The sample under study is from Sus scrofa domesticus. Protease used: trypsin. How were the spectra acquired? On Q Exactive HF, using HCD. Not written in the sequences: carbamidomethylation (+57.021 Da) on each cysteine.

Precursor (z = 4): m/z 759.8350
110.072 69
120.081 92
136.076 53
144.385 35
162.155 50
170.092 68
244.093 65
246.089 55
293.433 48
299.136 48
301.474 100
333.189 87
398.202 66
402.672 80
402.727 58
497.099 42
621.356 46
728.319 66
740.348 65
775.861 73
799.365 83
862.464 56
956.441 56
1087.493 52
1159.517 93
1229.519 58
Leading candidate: VGEGMNMGSDFDVFAHITNNTAEEHTGR (0.90)
Modified residues: none; Chemical formula: C126H190N38O46S2; Error: -1.0 ppm; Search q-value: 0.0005; Protein: Protein-glutamine gamma-glutamyltransferase 2 (TGM2, A0A0B8RZZ6); Organism: Sus scrofa; Observed mass: 3035.311 Da
What each peak is: 110.07 immonium H; 120.08 immonium F; 244.09 int GEG; 246.09 int MN; 333.19 y3; 728.32 y6; 740.35 y13++; 775.86 y14++; 799.37 y7; 956.44 y17++; 1087.49 y19++; 1159.52 y21++; 1229.52 y11